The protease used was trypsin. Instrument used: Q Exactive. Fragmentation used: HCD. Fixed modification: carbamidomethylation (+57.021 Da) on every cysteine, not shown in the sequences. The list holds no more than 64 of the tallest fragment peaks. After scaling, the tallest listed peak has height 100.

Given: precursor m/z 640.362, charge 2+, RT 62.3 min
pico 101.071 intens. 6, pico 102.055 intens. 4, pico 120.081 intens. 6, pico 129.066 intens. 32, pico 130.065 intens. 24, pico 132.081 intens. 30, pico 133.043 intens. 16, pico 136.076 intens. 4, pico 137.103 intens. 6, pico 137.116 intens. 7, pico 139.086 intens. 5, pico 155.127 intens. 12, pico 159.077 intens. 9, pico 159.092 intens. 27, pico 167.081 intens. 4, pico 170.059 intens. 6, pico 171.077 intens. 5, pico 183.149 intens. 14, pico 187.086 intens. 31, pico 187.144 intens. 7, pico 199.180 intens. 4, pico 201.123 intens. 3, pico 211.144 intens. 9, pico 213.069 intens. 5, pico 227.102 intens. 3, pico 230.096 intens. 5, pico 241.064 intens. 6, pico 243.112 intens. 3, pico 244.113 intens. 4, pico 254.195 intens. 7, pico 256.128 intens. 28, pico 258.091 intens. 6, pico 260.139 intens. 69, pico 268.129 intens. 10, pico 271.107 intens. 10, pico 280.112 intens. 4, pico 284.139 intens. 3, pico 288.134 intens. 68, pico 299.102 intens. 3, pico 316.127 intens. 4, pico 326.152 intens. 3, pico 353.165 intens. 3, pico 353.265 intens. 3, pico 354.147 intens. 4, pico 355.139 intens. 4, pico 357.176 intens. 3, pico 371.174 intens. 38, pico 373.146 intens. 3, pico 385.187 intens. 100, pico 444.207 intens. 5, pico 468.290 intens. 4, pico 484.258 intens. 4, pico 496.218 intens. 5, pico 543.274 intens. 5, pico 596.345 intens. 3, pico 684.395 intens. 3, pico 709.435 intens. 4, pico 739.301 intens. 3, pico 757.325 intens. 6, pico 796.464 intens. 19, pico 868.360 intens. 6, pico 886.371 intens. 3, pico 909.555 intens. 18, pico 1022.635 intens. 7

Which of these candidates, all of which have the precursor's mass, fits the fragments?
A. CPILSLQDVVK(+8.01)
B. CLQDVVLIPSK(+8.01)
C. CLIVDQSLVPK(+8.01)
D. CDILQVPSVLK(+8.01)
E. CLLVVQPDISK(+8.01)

(A)
Matches among the b and y ions: 12 for A, 1 for B, 1 for C, 1 for D and 1 for E.

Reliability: very strong, 99%
Fragment annotation: imm. Q = 101.071, a(1)+ = 133.043, y(1)-H2O+ = 137.116, y(1)+ = 155.127, a(2)+ = 230.096, y(2)+ = 254.195, b(2)+ = 258.091, b(3)-H2O+ = 353.165, y(3)+ = 353.265, b(3)+ = 371.174, y(4)+ = 468.290, b(4)+ = 484.258, y(5)+ = 596.345, y(6)+ = 709.435, y(7)+ = 796.464, y(8)+ = 909.555, y(9)+ = 1022.635